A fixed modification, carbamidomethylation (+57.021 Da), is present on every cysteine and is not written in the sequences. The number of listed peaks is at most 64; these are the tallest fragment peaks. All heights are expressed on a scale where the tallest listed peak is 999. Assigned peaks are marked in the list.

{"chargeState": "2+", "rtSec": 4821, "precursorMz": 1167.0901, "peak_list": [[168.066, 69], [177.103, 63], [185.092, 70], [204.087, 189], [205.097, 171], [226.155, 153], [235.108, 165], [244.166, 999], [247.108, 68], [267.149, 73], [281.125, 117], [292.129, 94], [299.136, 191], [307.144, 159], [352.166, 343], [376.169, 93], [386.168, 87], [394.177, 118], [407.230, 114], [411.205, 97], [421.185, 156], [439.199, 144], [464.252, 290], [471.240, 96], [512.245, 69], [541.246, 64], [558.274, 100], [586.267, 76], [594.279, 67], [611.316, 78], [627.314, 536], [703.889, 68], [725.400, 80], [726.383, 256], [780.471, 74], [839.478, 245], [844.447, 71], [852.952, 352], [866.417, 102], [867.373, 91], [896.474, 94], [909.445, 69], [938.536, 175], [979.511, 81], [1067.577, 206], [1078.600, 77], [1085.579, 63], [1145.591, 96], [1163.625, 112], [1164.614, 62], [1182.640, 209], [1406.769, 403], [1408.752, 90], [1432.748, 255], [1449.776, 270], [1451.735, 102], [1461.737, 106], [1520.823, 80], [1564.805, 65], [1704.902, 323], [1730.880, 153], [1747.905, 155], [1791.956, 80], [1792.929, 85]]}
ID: not identified
Measured neutral mass: 2332.166 Da

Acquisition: Species of origin: Dreissena polymorpha. Peptides were produced with trypsin as the protease. MS instrument: Q Exactive HF.